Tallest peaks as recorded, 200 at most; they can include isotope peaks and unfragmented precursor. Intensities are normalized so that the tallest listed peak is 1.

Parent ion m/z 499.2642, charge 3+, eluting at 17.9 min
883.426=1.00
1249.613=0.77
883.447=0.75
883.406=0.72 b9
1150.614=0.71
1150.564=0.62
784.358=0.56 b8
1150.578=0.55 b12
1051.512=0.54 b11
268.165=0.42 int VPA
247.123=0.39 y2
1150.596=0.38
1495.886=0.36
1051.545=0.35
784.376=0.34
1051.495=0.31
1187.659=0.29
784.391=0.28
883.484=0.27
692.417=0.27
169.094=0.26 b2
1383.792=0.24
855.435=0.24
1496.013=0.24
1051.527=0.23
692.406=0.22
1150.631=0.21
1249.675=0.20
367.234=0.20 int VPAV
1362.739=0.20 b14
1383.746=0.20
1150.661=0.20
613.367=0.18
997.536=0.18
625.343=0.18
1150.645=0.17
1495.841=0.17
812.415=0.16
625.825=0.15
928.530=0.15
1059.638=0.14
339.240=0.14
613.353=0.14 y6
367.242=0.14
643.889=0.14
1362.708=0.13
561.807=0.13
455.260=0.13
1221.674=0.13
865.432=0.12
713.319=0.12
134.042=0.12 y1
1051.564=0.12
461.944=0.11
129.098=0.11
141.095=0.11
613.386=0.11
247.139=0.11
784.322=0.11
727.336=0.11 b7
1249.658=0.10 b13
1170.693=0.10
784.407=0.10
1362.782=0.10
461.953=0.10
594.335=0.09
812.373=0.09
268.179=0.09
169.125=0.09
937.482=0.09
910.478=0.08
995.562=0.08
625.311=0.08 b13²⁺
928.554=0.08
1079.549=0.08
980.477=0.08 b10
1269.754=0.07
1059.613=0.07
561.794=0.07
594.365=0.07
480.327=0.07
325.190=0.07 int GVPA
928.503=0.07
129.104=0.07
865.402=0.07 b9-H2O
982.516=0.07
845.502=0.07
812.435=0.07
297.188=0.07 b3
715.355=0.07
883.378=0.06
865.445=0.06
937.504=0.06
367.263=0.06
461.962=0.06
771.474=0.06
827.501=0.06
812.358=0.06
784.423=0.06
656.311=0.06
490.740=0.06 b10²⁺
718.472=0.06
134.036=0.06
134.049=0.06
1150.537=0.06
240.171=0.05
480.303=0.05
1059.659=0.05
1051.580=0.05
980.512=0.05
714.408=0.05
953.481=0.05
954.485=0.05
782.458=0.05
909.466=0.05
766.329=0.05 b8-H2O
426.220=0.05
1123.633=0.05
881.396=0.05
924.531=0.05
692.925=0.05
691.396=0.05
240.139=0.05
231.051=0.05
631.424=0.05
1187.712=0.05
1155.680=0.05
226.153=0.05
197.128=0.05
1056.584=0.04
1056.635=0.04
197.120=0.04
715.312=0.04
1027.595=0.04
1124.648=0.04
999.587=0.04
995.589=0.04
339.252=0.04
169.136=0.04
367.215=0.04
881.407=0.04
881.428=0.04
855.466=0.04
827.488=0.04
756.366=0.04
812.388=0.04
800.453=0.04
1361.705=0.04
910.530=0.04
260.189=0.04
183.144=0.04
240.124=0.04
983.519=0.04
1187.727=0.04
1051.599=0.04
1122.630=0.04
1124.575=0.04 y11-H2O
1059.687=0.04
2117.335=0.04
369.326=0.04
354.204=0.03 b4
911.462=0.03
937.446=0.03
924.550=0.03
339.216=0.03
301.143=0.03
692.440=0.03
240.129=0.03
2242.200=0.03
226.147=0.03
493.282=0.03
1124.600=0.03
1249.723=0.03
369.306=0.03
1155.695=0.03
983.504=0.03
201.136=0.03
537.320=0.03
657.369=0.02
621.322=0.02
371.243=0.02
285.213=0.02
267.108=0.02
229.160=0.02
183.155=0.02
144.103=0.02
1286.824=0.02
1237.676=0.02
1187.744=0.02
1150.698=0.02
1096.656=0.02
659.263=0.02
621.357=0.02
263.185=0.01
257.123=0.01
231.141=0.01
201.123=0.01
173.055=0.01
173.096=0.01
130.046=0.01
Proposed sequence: APKGDEEGVPAVVID [99%]
Formula: C65H106N16O24; Precursor error: +9.5 ppm; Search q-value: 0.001; From protein: Plastin-2 (LCP1, P13796); Location: 307-321; Species: Homo sapiens; Order taken from the database: A1-P2, D5-E7

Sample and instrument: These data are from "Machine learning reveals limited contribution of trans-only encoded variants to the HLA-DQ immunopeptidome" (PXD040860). The biological material was derived from Homo sapiens. Recorded for this sample: run type: fraction series; strain: IHW09075; material: HLA-homozygous B lymphoblastoid cells; medium: RPMI with 15% fetal bovine serum and sodium pyruvate; extract: HLA-DQ-bound peptides (SPVL3 antibody affinity eluate); fraction: RP-HPLC fraction 20. These peptides were analyzed without prior protease digestion. Mass spectrometer: TripleTOF 5600.